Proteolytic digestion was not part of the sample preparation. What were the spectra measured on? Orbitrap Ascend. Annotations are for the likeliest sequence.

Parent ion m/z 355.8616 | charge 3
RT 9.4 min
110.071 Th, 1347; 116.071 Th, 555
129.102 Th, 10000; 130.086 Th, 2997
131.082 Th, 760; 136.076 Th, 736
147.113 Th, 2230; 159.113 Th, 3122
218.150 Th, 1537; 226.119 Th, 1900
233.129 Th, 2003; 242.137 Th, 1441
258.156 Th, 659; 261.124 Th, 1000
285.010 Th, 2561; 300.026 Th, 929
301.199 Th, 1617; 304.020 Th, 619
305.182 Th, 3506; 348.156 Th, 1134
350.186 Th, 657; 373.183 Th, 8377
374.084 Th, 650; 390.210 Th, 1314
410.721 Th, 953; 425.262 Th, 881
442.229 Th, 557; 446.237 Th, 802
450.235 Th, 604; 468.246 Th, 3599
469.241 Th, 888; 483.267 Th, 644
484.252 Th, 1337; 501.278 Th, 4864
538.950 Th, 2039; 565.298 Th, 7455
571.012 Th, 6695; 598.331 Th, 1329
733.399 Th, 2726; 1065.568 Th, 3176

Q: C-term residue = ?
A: Lysine (K)

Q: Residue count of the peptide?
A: Residue count: 9.

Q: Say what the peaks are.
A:
ion	m/z
y1-H2O	129.102
y1-NH3	130.086
imm. Y	136.076
y1	147.113
y2	218.150
internal PY-CO	233.129
b4-H2O²⁺	242.137
b2	258.156
internal PY	261.124
y3	305.182
internal PYS	348.156
prec-NH3³⁺	350.186
b3	373.183
internal TDKP	442.229
y8-H2O²⁺	446.237
y4-H2O	450.235
y4	468.246
b4-H2O	483.267
b4-NH3	484.252
b4	501.278
y5	565.298
b5	598.331
prec	1065.568

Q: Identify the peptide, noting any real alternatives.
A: RTDKPYSAK
Confidence in the match: 0.99
Not ruled out: none in contention

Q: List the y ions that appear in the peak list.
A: y1, y2, y3, y4 and y5.